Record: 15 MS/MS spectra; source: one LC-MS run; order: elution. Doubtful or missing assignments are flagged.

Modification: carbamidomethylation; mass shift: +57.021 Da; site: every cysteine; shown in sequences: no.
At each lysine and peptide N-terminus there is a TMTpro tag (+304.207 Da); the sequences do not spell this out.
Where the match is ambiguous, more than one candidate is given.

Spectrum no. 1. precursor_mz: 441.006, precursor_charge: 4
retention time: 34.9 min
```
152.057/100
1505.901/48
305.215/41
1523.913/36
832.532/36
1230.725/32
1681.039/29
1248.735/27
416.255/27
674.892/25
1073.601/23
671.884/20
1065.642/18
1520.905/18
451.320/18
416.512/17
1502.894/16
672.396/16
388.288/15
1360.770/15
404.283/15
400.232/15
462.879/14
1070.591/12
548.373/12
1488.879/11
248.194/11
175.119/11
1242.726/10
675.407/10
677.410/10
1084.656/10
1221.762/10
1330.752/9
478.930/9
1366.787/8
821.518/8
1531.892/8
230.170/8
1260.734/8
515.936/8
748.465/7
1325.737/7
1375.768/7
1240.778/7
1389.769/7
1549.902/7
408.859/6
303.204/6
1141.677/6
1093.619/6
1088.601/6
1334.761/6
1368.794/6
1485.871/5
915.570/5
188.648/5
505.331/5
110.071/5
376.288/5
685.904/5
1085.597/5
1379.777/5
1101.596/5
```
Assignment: VTSRT[Phospho]PQRK
Certainty: highly likely, 90%
Mods: phosphorylation on T5
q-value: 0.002
From protein: Serine/arginine repetitive matrix protein 2 (Srrm2, Q8BTI8)
Residues: 915-923
Fragment annotation:
- cleaved tag, 305.215
- a1, 376.288
- b1, 404.283
- b5-98(2+), 416.255
- precursor-98(4+), 416.512
- y1, 451.320
- b2, 505.331
- b4, 748.465
- y4, 832.532
- y5-98, 915.570

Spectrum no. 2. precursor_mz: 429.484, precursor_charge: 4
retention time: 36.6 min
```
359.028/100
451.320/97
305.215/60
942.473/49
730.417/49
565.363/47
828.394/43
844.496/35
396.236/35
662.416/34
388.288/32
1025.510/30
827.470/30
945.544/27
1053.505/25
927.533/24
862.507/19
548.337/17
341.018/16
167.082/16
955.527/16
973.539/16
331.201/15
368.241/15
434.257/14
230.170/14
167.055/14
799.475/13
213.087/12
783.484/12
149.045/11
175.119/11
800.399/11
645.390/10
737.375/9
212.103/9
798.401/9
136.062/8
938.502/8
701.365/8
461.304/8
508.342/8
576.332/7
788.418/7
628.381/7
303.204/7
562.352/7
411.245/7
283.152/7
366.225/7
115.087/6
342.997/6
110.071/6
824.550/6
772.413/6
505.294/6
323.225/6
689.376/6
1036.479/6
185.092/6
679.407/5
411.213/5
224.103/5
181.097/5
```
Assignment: EARS[Phospho]PQPNK
Certainty: almost certain, 99%
Mods: phosphorylation on S4
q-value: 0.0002
From protein: Serine/arginine repetitive matrix protein 1 (Srrm1, Q52KI8)
Residues: 691-699
Fragment annotation:
- cleaved tag, 305.215
- b3(2+), 331.201
- b1, 434.257
- y1, 451.320
- b2, 505.294
- y2-17, 548.337
- y2, 565.363
- y3-17, 645.390
- y3, 662.416
- b4-98, 730.417
- a4, 800.399
- b5-98, 827.470
- b4, 828.394
- b6-98, 955.527
- a6, 1025.510
- b6-17, 1036.479
- b6, 1053.505

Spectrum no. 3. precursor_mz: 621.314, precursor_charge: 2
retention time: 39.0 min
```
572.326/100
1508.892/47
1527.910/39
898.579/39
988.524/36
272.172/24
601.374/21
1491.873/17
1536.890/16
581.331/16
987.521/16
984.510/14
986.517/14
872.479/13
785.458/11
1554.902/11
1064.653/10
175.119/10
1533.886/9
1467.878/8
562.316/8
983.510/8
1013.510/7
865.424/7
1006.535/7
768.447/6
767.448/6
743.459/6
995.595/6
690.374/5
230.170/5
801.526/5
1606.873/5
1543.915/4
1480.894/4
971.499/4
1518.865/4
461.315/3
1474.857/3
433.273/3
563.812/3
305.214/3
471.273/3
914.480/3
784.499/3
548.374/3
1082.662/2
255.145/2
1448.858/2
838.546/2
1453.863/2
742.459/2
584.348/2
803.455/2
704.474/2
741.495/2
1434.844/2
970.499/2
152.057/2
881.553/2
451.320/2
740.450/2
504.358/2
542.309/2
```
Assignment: QEQLS[Phospho]PR
Certainty: almost certain, 99%
Mods: phosphorylation on S5
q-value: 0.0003
From protein: Nuclear receptor corepressor 2 (Ncor2, F8VQL9)
Residues: 1175-1181
Fragment annotation:
- y1, 175.119
- y2-17, 255.145
- y2, 272.172
- cleaved tag, 305.214
- b1, 433.273
- b2, 562.316
- precursor-98(2+), 572.326
- b3, 690.374
- b4, 803.455
- b5-98, 872.479

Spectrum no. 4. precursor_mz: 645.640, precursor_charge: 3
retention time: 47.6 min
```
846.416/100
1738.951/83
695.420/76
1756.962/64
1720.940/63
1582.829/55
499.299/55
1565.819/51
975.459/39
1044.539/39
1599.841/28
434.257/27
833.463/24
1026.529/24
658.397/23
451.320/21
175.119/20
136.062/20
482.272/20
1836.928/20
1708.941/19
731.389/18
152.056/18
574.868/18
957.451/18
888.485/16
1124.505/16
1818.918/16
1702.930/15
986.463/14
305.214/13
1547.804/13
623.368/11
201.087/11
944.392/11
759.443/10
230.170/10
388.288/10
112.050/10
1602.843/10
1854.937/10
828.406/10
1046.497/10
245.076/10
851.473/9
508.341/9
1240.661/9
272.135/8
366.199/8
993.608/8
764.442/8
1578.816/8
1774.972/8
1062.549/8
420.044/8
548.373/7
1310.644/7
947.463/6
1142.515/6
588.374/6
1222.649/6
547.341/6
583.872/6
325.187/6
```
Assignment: RQS[Phospho]TESS[Phospho]PVPLNR
Certainty: more likely than not, 65%
Not ruled out: RQST[Phospho]ESS[Phospho]PVPLNR [less likely, 25%]; RQS[Phospho]TES[Phospho]SPVPLNR [less likely, 5%]
Positional isomers that this scan does not fully resolve.
From protein: Bromodomain adjacent to zinc finger domain protein 1A (Baz1a, O88379)
Residues: 1410-1422
Fragment annotation for the leading candidate:
- y1, 175.119
- y2-17, 272.135
- cleaved tag, 305.214
- internal PLN, 325.187
- y4-17, 482.272
- y4, 499.299
- b3-98, 658.397
- y6, 695.420
- b4-98, 759.443
- y7-98, 764.442
- y8-98, 851.473
- b5-98, 888.485
- b5, 986.463
- b7-98, 1142.515

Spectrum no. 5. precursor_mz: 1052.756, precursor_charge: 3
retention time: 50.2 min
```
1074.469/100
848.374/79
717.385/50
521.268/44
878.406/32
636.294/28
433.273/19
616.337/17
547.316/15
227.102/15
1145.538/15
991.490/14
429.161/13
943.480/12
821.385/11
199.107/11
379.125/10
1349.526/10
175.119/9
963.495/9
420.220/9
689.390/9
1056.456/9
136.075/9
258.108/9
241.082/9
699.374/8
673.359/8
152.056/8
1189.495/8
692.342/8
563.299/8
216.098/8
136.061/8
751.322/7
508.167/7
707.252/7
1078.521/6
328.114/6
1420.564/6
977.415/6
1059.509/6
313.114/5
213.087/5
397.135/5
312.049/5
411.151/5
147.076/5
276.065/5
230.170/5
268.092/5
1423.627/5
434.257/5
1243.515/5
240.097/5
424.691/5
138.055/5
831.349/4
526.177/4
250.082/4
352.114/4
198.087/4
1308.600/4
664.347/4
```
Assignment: QNS[Phospho]TPESDYDNTACDPEPDDTGSTR
Certainty: more likely than not, 65%
Not ruled out: QNST[Phospho]PESDYDNTACDPEPDDTGSTR [less likely, 35%]
Positional isomers that this scan does not fully resolve.
From protein: ARF GTPase-activating protein GIT2 (Git2, Q9JLQ2)
Residues: 533-557
Fragment annotation for the leading candidate:
- immonium Y, 136.075
- y1, 175.119
- internal NT-18, 198.087
- internal TP, 199.107
- internal DP, 213.087
- internal NT, 216.098
- internal PE, 227.102
- internal CD, 276.065
- internal PDD, 328.114
- y4, 420.220
- y8(2+), 424.691
- internal PESD, 429.161
- b1, 433.273
- internal DYDN, 508.167
- y5, 521.268
- b2, 547.316
- b3-98, 616.337
- y6, 636.294
- internal PESDYD, 707.252
- b4-98, 717.385
- y7, 751.322
- y8-17, 831.349
- y8, 848.374
- b6-98, 943.480
- y9, 977.415
- y10-18, 1056.456
- y10, 1074.469
- b8-98, 1145.538
- y11, 1189.495
- b8, 1243.515
- b9-98, 1308.600
- y12, 1349.526
- y13, 1420.564
- b10-98, 1423.627

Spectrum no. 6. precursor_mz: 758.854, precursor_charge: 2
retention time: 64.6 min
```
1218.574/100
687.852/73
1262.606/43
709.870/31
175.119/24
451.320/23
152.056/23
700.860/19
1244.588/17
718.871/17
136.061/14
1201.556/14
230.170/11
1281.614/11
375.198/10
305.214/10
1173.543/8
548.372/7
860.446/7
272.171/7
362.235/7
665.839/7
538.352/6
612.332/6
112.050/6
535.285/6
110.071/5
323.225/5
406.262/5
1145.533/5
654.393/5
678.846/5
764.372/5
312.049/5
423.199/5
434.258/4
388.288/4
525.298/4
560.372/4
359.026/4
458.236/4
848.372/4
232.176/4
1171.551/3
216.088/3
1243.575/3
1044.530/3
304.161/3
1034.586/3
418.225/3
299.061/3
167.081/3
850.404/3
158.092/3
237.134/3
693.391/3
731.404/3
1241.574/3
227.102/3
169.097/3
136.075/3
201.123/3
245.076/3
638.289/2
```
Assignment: GYSFTTT[Phospho]AER
Certainty: highly likely, 90%
Not ruled out: GYSFTT[Phospho]TAER [less likely, 5%]
Positional isomers that this scan does not fully resolve.
Mods: phosphorylation on T7
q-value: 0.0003
Fragment annotation for the leading candidate:
- immonium Y, 136.075
- y1-17, 158.092
- y1, 175.119
- y2, 304.161
- cleaved tag, 305.214
- b1, 362.235
- y3, 375.198
- y4-98, 458.236
- b2, 525.298
- b3, 612.332
- precursor-98(2+), 709.870
- b5, 860.446
- b7-98, 1044.530

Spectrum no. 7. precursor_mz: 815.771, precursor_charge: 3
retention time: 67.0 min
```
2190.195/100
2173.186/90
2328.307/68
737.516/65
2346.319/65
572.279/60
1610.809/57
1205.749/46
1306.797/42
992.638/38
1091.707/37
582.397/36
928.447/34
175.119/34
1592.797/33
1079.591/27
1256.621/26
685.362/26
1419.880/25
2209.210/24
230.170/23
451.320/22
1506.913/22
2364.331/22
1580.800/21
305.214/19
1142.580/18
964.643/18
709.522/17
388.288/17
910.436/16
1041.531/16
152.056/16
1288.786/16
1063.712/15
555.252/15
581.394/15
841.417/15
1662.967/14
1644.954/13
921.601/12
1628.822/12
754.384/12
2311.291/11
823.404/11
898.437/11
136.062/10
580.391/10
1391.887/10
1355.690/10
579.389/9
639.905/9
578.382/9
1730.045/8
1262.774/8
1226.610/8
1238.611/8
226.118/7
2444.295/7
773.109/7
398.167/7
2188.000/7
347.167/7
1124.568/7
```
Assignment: KPSAVNTLSSS[Phospho]LPQGDR
Certainty: highly likely, 90%
Not ruled out: KPSAVNTLSS[Phospho]SLPQGDR [less likely, 5%]
Positional isomers that this scan does not fully resolve.
Mods: phosphorylation on S11
From protein: Transient receptor potential cation channel subfamily M member 7 (Trpm7, Q923J1)
Residues: 1290-1306
Fragment annotation for the leading candidate:
- y1, 175.119
- internal PQ, 226.118
- cleaved tag, 305.214
- y3, 347.167
- internal PQGD, 398.167
- y5-17, 555.252
- y5, 572.279
- y6, 685.362
- a1, 709.522
- b1, 737.516
- y7-98, 754.384
- y8-98, 841.417
- b3, 921.601
- y9-98, 928.447
- a4, 964.643
- b4, 992.638
- y10-98, 1041.531
- a5, 1063.712
- b5, 1091.707
- y11-98, 1142.580
- b6, 1205.749
- y12-98, 1256.621
- b7-18, 1288.786
- b7, 1306.797
- y13-98, 1355.690
- a8, 1391.887
- b8, 1419.880
- b9, 1506.913
- y16-98, 1610.809
- b11-98, 1662.967

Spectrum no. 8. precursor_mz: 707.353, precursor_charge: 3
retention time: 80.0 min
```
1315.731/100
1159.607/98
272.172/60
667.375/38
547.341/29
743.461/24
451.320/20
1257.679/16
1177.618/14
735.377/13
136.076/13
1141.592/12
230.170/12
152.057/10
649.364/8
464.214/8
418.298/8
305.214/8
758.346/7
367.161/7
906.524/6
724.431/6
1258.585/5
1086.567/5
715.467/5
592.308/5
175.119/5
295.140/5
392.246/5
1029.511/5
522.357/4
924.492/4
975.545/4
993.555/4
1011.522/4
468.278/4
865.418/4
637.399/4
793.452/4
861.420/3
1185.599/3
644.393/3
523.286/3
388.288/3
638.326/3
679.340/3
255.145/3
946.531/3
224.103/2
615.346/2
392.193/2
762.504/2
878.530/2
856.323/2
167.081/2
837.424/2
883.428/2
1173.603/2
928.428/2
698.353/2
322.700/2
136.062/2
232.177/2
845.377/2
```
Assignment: LEPVYSPAGS[Phospho]PPPGDPR
Certainty: almost certain, 98%
Mods: phosphorylation on S10
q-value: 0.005
From protein: Ribosomal protein S6 kinase alpha-4 (Rps6ka4, Q9Z2B9)
Residues: 338-354
Fragment annotation:
- immonium Y, 136.076
- y1, 175.119
- y2-17, 255.145
- y2, 272.172
- cleaved tag, 305.214
- internal PPGD, 367.161
- b1, 418.298
- internal PPPGD, 464.214
- b2, 547.341
- y6, 638.326
- b3, 644.393
- a4, 715.467
- y7, 735.377
- b4, 743.461
- y9-98, 861.420
- a5, 878.530
- b5, 906.524
- b6-18, 975.545
- b6, 993.555
- y11-98, 1029.511

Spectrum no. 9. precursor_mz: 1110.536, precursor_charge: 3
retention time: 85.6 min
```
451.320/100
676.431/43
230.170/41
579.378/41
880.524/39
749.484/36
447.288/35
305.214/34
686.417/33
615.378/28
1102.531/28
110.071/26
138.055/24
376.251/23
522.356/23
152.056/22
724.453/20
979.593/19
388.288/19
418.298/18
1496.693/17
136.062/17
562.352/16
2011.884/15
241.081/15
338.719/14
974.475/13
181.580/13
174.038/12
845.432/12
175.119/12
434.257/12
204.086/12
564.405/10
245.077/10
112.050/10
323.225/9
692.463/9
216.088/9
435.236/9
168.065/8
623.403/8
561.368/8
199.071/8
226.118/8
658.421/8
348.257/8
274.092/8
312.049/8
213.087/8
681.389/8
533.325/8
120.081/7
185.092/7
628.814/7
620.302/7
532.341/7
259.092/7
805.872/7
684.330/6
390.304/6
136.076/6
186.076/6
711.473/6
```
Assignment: LNES[Phospho]DEQHQENEGTNQLVMGIQK
Certainty: almost certain, 99%
Mods: phosphorylation on S4
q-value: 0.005
From protein: Transcription initiation factor TFIID subunit 7 (Taf7, Q9R1C0)
Residues: 253-275
Fragment annotation:
- immonium H, 110.071
- cleaved tag, 305.214
- a1, 390.304
- b1, 418.298
- y1, 451.320
- b2, 532.341
- y2-18, 561.368
- y2-17, 562.352
- y2, 579.378
- b8-98(2+), 620.302
- b9-98(2+), 684.330
- y3, 692.463
- y4, 749.484
- b11-98(2+), 805.872
- b5-98, 845.432
- y5, 880.524
- b6-98, 974.475
- y6, 979.593
- b7-98, 1102.531
- b10-98, 1496.693
- b15-98, 2011.884

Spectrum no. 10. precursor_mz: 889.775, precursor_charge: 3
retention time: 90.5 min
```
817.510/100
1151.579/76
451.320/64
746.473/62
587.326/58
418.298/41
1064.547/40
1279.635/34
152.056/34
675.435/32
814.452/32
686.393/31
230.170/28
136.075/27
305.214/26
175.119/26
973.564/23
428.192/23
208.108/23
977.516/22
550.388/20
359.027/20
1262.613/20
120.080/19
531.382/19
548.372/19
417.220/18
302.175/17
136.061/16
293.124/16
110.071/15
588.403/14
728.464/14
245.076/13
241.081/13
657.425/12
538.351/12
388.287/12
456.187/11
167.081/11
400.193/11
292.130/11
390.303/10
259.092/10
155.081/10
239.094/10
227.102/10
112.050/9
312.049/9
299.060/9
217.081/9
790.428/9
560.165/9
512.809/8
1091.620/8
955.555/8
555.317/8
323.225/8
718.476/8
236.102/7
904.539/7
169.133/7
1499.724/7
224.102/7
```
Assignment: LLGSAASS[Phospho]PGYQSSYQVGINQR
Certainty: almost certain, 98%
Mods: phosphorylation on S8
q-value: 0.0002
From protein: CTTNBP2 N-terminal-like protein (Cttnbp2nl, Q99LJ0)
Residues: 437-458
Fragment annotation:
- immonium Y, 136.075
- internal PG, 155.081
- y1, 175.119
- internal YQ, 292.130
- cleaved tag, 305.214
- a1, 390.303
- y3-17, 400.193
- y3, 417.220
- b1, 418.298
- b2, 531.382
- y5, 587.326
- b3, 588.403
- b4-18, 657.425
- b4, 675.435
- y6, 686.393
- a5, 718.476
- b5-18, 728.464
- b5, 746.473
- y7, 814.452
- b6, 817.510
- b7, 904.539
- b8-98, 973.564
- y8, 977.516
- y9, 1064.547
- y10, 1151.579
- y11-17, 1262.613
- y11, 1279.635
- y13, 1499.724

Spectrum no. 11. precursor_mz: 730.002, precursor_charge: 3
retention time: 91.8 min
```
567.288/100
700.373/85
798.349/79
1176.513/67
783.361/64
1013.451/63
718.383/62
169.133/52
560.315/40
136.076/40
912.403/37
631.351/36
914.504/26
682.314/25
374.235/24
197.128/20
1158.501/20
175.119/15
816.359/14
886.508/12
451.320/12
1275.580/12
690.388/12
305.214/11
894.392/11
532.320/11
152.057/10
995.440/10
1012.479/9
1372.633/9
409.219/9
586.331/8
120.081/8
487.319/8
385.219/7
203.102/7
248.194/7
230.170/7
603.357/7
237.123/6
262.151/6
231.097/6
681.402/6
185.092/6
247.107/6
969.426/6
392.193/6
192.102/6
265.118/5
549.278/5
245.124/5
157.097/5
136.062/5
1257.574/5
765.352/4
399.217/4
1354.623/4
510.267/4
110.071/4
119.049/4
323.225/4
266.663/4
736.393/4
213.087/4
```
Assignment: S[Phospho]WASPVYTETDGTFSR
Certainty: almost certain, 99%
Mods: phosphorylation on S1
From protein: LIM domain only 7 (Lmo7, A0AAQ4VMV9)
Residues: 290-305
Fragment annotation:
- immonium F, 120.081
- immonium Y, 136.076
- internal SP-28, 157.097
- internal PV-28, 169.133
- y1, 175.119
- internal SP, 185.092
- internal PV, 197.128
- internal TE-28, 203.102
- internal TE-18, 213.087
- internal TE, 231.097
- internal YT-28, 237.123
- y2-17, 245.124
- internal YT-18, 247.107
- y2, 262.151
- internal YT, 265.118
- cleaved tag, 305.214
- y3, 409.219
- y4, 510.267
- y5-18, 549.278
- b2-98, 560.315
- y5, 567.288
- b3-98, 631.351
- y6, 682.314
- b4-98, 718.383
- y7-18, 765.352
- y7, 783.361
- b4-18, 798.349
- b4, 816.359
- y8-18, 894.392
- y8, 912.403
- b6-98, 914.504
- y9-18, 995.440
- b6, 1012.479
- y9, 1013.451
- y10-18, 1158.501
- y10, 1176.513
- y11-18, 1257.574
- y11, 1275.580
- y12-18, 1354.623
- y12, 1372.633

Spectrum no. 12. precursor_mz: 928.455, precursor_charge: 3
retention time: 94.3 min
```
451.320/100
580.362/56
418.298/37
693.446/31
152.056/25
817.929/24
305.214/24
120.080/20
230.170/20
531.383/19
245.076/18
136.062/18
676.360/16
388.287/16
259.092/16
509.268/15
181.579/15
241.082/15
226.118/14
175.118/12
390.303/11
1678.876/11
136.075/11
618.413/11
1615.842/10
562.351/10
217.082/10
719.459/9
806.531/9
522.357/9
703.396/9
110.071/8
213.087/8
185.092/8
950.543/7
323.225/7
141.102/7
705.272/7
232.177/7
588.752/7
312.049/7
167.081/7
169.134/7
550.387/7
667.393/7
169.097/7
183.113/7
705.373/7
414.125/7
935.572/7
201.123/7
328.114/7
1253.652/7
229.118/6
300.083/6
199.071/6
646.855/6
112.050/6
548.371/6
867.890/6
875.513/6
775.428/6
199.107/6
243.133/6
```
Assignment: IISTSSGS[Phospho]GNDSGGDEELLEK
Certainty: about even, 50%
Not ruled out: IISTSSGSGNDS[Phospho]GGDEELLEK [less likely, 25%]; IISTS[Phospho]SGSGNDSGGDEELLEK [less likely, 15%]; IISTSS[Phospho]GSGNDSGGDEELLEK [less likely, 10%]
Positional isomers that this scan does not fully resolve.
From protein: Protein prune homolog 2 (Prune2, Q52KR3)
Residues: 1671-1691
Fragment annotation for the leading candidate:
- cleaved tag, 305.214
- a1, 390.303
- b1, 418.298
- y1, 451.320
- b2, 531.383
- y2-18, 562.351
- y2, 580.362
- b3, 618.413
- y3, 693.446
- b4, 719.459
- y4, 806.531
- b6-18, 875.513
- y5, 935.572
- b7, 950.543

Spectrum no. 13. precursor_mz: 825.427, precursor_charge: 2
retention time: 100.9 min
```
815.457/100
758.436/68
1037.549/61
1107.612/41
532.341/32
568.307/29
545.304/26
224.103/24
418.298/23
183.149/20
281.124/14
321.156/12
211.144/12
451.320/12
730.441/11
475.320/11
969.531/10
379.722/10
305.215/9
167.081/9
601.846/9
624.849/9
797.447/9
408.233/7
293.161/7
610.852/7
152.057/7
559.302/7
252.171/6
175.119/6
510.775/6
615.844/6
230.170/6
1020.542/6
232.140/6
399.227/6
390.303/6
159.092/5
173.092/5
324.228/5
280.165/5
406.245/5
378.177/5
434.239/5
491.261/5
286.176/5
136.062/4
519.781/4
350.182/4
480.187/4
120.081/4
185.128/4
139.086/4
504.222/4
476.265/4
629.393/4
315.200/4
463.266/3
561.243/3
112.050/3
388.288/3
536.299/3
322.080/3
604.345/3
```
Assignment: LGGPEGPGS[Phospho]PLLAT
Certainty: almost certain, 99%
Mods: phosphorylation on S9
From protein: INO80 complex subunit B (Ino80b, Q99PT3)
Residues: 362-375
Fragment annotation:
- y2-18, 173.092
- y3-18, 286.176
- cleaved tag, 305.215
- internal PGS[Phospho], 322.080
- internal PLL, 324.228
- a1, 390.303
- b1, 418.298
- b2, 475.320
- b3, 532.341
- b4, 629.393
- a5, 730.441
- b5, 758.436
- b6-18, 797.447
- b6, 815.457
- b8, 969.531
- y11-98, 1020.542

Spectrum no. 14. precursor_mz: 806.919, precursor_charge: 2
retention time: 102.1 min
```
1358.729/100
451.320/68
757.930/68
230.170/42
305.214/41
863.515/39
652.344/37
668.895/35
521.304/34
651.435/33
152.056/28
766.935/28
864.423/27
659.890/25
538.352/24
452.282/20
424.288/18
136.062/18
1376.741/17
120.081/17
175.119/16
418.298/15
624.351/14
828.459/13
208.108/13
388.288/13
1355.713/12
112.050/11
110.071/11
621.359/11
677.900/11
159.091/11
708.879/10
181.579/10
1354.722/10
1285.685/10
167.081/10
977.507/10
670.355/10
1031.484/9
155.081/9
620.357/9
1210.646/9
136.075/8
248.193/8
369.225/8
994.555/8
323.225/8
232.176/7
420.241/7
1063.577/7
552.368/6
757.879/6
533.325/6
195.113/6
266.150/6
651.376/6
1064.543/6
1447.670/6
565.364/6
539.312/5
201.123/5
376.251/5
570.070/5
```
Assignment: FS[Phospho]MPDLSK
Certainty: almost certain, 99%
Mods: phosphorylation on S2
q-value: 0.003
From protein: Prickle-like protein 2 (Prickle2, Q80Y24)
Residues: 571-578
Fragment annotation:
- immonium F, 120.081
- cleaved tag, 305.214
- a1, 424.288
- y1, 451.320
- b1, 452.282
- b2-98, 521.304
- y2, 538.352
- y3, 651.435
- b3-98, 652.344
- precursor-98(2+), 757.930
- y5, 863.515
- b5-98, 864.423
- b6-98, 977.507
- y6, 994.555
- y7-98, 1063.577
- b7-98, 1064.543

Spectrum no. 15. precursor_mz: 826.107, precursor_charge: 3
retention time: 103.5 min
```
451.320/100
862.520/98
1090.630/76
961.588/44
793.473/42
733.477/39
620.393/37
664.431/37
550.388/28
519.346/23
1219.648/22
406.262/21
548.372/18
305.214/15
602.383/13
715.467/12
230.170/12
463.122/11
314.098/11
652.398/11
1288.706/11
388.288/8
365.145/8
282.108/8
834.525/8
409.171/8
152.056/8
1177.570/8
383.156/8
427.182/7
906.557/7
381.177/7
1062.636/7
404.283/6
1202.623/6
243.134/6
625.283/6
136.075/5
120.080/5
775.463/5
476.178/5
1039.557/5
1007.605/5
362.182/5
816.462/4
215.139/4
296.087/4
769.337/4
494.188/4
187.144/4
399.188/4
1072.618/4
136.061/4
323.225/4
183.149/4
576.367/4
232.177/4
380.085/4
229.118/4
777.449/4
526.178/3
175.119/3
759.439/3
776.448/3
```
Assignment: TITLEVEPS[Phospho]DTIENVK
Certainty: almost certain, 98%
Mods: phosphorylation on S9
Fragment annotation:
- internal IT-28, 187.144
- internal IT, 215.139
- internal EV, 229.118
- internal LE, 243.134
- cleaved tag, 305.214
- internal PS[Phospho]D, 380.085
- b1, 406.262
- y1, 451.320
- b2, 519.346
- y2, 550.388
- b3-18, 602.383
- b3, 620.393
- y3, 664.431
- b4-18, 715.467
- b4, 733.477
- y4-18, 775.463
- y4-17, 776.448
- y4, 793.473
- a5, 834.525
- b5, 862.520
- y5, 906.557
- b6, 961.588
- y6, 1007.605
- a7, 1062.636
- b7-18, 1072.618
- b7, 1090.630
- y9-98, 1288.706

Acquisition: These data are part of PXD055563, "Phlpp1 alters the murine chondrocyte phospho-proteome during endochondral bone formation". The biological material was derived from Mus musculus. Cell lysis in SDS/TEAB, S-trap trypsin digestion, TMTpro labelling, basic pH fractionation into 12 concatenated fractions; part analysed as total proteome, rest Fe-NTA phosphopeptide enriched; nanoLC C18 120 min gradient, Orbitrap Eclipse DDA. The sample: material: chondrocytes; extract: phosphopeptide enriched (Fe-NTA); fraction: 06. The protease here was trypsin.